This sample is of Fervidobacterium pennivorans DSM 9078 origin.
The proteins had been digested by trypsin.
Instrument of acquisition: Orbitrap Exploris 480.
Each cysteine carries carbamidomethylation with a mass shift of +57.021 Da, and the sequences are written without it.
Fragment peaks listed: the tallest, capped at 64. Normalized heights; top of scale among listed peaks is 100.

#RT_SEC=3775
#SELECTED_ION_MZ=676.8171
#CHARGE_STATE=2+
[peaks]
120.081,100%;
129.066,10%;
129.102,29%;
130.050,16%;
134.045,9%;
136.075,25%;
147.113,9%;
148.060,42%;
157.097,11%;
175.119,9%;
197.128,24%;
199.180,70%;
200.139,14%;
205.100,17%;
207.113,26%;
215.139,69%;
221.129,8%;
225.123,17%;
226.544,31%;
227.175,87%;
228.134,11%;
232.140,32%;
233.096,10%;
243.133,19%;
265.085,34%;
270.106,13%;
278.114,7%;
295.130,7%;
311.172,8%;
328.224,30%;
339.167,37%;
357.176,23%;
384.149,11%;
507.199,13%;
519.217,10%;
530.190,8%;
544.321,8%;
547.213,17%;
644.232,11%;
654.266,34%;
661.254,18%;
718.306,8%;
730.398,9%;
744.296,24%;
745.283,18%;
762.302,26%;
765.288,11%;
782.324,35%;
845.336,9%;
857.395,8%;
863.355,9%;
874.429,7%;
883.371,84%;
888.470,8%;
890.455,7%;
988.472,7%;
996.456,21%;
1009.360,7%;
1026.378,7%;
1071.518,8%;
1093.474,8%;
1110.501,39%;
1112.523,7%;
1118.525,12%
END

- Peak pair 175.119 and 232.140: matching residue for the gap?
  The gap amounts to 57.021; the matching residue is glycine (G) at residue mass 57.021.

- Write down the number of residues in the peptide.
  Residue count: 11.

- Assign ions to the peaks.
  175.119: y1 +R, 232.140: y2 +G, 507.199: y4 +CD, 654.266: y5 +F, 782.324: y6 +Q, 883.371: y7 +T, 996.456: y8 +L, 1110.501: y9 +N, 243.133: b2 +EI, 357.176: b3 +N, 1093.474: y9-17, 225.123: b2-18, 339.167: b3-18, 215.139: a2, 200.139: int IN-28, 228.134: int IN, 120.081: F immonium

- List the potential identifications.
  {"EINLTQFCDGR": 0.99}

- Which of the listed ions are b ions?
  b2 and b3.

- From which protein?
  Alpha-mannosidase (Ferpe_1013, H9UC79), residues 97 to 107.

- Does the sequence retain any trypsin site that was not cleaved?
  None present.

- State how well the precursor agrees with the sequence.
  The theoretical value, m/z 676.8168, yields a relative error of +0.4 ppm.